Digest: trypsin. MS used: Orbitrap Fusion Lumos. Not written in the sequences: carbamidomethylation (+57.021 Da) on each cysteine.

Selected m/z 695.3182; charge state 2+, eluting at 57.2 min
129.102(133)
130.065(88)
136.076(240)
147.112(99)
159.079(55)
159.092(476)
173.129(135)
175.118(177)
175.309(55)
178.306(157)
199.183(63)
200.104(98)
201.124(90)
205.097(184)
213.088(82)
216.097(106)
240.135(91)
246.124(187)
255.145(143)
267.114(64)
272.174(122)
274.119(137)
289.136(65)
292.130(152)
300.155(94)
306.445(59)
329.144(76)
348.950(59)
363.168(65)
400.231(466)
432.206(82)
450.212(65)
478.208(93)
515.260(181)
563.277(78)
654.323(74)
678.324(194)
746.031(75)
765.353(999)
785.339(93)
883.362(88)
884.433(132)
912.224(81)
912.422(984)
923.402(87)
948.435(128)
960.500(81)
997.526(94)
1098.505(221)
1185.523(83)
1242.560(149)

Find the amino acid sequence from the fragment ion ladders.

Converting the precursor at m/z 695.3182 (2+) to neutral mass gives 1388.622 Da.

The y-ion series, read from the C-terminus, with a start of 19.018 (water plus a proton):
y1 175.118: +156.100 = R
y2 272.174: +97.056 = P
y? 400.231: +128.057 = perhaps Q, or A + G (order unknown)
y? 515.260: +115.029 = D
y? 678.324: +163.064 = Y
y? 765.353: +87.029 = S
y? 912.422: +147.069 = F
y? 1098.505: +186.083 = W
y? 1185.523: +87.018 = S
y? 1242.560: +57.037 = G
Last y -> MH+ (whole peptide): 147.07 = F

Series: b; read from: N-terminus; start: a proton (1.007):
b2 205.097: +204.090 = perhaps F + G (order unknown)
b3 292.130: +87.033 = S
b4 478.208: +186.078 = W

Reading, N- to C-terminus: FGSWFSYD(128.057 Da)PR (unresolved stretches are given as masses).

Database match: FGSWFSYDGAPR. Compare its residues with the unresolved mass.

The gap of 128.057 is GA, calculated 128.059.
The peptide's calculated mass is 1388.615 Da.

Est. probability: 99%
Fragment ions: y1 at 175.118; y2 at 272.174; y4 at 400.231; y5 at 515.260; y6 at 678.324; y7 at 765.353; y8 at 912.422; y9 at 1098.505; y10 at 1185.523; y11 at 1242.560; b2 at 205.097; b3 at 292.130; b4 at 478.208; y2-17 at 255.145; b3-18 at 274.119; a4 at 450.212; Imm-Y at 136.076; Imm-W at 159.092